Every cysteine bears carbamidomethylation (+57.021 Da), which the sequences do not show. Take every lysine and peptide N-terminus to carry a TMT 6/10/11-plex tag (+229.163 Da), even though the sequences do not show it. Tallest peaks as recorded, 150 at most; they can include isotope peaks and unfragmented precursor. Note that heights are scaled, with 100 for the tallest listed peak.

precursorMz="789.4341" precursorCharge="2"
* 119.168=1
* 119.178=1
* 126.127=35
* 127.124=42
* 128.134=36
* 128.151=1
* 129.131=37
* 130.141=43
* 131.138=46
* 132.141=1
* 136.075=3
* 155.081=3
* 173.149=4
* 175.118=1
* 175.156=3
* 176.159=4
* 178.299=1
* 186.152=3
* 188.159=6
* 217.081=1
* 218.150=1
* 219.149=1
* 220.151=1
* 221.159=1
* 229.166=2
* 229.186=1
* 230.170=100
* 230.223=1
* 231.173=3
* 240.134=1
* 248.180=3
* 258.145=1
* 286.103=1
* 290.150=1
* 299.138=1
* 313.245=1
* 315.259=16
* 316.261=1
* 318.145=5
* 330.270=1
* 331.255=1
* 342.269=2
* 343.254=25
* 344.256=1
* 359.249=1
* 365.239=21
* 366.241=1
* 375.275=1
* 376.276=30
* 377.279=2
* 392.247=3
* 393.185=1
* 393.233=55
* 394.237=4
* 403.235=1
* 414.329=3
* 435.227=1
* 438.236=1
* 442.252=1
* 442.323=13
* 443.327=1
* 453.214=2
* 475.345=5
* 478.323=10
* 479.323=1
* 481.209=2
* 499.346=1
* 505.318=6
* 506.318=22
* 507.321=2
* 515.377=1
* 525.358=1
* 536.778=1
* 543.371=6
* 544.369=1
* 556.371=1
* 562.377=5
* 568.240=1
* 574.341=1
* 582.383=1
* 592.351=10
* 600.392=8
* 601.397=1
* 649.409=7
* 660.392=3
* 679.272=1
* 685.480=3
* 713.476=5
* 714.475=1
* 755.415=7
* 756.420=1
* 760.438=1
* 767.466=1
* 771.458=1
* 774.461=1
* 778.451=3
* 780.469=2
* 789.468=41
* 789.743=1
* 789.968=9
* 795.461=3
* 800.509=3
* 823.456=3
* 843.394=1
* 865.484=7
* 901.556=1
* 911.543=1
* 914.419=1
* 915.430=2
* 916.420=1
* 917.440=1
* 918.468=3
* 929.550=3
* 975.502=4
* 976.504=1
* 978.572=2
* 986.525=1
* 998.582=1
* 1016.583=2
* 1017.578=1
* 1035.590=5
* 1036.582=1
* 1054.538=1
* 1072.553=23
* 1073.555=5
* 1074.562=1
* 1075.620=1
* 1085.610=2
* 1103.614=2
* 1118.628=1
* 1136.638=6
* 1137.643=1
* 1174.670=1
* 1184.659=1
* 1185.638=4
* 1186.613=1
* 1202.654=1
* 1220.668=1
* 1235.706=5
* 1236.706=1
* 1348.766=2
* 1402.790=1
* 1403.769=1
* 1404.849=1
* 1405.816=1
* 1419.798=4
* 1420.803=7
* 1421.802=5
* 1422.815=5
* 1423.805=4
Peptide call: YLPGYYSEK
Confidence: near certain
Mods: only the fixed ones; Molecular formula: C70[13C]8H114N12[15N]2O20; Calculated mass: 1576.8543 Da; Precursor mass error: -0.4 ppm
Peak identities:
tag ion: 230.170
b1: 393.233
reporter ion: 131.138
reporter ion: 130.141
reporter ion: 127.124
reporter ion: 129.131
reporter ion: 128.134
reporter ion: 126.127
y1: 376.276
y7: 1072.553
b2: 506.318
a1: 365.239
y3: 592.351
a2: 478.323
y4: 755.415
y2: 505.318
y7 isotope: 1073.555
int(PGY): 318.145
y6: 975.502
y8: 1185.638
b1 isotope: 394.237
imm(Y): 136.075
tag ion isotope: 231.173
a5: 795.461
b4: 660.392
b5: 823.456
b2 isotope: 507.321
y1 isotope: 377.279
int(PGYY): 481.209
a1 isotope: 366.241
y4 isotope: 756.420
b6: 986.525
y7-H2O: 1054.538
y1-NH3: 359.249
y3-H2O: 574.341
y6 isotope: 976.504
y7^2: 536.778
reporter ion isotope: 132.141
int(PGYYS): 568.240
a2 isotope: 479.323
y7 2nd isotope: 1074.562
Apparently also in the isolation window: IVTGLSESSVK, 2+, precursor 789.48. Ions: b2 442.323, y2 475.345, b3 543.371, y3 562.377, b4 600.392, y4 649.409, b5 713.476, y5 778.451, b6 800.509, y6 865.484, b7 929.550, y7 978.572, b8 1016.583, y8 1035.590, b9 1103.614, y9 1136.638, y10 1235.706

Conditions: Species in the dataset: Homo sapiens and Mus musculus. The sample: method: TMT isobaric labelling, high pH reversed-phase fractionation, nanoLC-MS/MS DDA; fraction: fraction 3. Cleavage enzyme: trypsin. Fragmentation = HCD.